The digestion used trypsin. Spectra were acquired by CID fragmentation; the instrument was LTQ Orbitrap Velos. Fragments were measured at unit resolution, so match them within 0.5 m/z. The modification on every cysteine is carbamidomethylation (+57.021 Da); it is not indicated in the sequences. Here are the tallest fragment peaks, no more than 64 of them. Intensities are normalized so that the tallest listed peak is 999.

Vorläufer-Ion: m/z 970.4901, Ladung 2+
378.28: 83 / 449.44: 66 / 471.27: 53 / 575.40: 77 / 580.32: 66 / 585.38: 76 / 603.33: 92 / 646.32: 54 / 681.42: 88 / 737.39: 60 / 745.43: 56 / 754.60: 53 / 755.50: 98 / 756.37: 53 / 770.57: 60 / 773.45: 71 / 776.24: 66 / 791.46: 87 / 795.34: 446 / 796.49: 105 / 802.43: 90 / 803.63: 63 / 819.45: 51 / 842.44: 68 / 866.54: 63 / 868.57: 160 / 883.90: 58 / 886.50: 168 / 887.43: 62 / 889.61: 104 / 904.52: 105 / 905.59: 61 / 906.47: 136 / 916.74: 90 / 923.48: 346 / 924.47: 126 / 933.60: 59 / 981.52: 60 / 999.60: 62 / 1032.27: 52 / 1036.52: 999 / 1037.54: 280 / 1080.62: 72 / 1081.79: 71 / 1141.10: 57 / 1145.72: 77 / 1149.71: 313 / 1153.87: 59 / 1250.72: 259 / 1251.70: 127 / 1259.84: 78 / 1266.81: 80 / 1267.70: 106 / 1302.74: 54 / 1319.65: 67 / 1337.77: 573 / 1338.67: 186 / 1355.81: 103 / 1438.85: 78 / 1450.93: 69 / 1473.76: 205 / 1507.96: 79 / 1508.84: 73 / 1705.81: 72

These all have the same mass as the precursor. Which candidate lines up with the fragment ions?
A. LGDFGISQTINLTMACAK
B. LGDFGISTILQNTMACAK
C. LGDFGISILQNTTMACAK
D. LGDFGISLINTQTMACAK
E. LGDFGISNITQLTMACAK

The answer is LGDFGISTILQNTMACAK, option B.

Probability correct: 0.99
Ion assignments: 1036.52 -> y9, 1337.77 -> y12, 795.34 -> y7, 923.48 -> y8, 1149.71 -> y10, 1037.54 -> y9 13C, 1250.72 -> y11, 1473.76 -> b14-H2O, 1338.67 -> y12 13C, 886.50 -> b9-H2O, 906.47 -> y8-NH3, 1251.70 -> y11 13C, 924.47 -> y8 13C, 796.49 -> y7 13C, 904.52 -> b9, 603.33 -> b6, 681.42 -> y6, 791.46 -> b8, 378.28 -> y3, 1507.96 -> y14, 1259.84 -> b12, 1145.72 -> b11, 585.38 -> b6-H2O, 1508.84 -> y14 13C, 1705.81 -> b16-NH3, 773.45 -> b8-H2O, 1450.93 -> y13, 1319.65 -> y12-H2O, 580.32 -> y5, 449.44 -> y4, 887.43 -> b9-H2O 13C, 999.60 -> b10-H2O, 905.59 -> b9 13C, 745.43 -> y14-H2O++, 754.60 -> y14++